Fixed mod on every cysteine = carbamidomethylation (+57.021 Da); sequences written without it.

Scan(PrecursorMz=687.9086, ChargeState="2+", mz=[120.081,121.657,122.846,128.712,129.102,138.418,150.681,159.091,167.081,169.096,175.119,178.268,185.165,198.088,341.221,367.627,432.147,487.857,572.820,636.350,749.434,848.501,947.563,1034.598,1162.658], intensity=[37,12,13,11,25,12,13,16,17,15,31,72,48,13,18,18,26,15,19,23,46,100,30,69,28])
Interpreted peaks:
120.081 → imm F
175.119 → y1
185.165 → a2
341.221 → b3
572.820 → y10-H2O++
636.350 → y5
749.434 → y6
848.501 → y7
947.563 → y8
1034.598 → y9
1162.658 → y10
Top hit: VIQSVVLNFLSR
P(correct): 99%
PTMs: none
Molecular formula: C63H107N17O17
Error: -0.3 ppm
Cleavages seen: 7 of 11
Protein match: Abnormal spindle-like microcephaly-associated protein homolog (Aspm, Q8CJ27)
Neutral mass: 1373.803 Da

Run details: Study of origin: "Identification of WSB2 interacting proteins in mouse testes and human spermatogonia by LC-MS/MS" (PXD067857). Organisms in this study: Homo sapiens and Mus musculus. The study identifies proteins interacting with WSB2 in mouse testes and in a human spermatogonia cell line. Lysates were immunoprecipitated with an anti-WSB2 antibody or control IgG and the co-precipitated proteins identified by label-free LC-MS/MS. The sample: material: testis lysate; treatment: anti-WSB2 pull-down. Peptides were generated by digestion with trypsin. Acquisition instrument: Orbitrap Fusion Lumos. Fragment peaks have been charge-reduced to 1+ wherever their charge could be determined.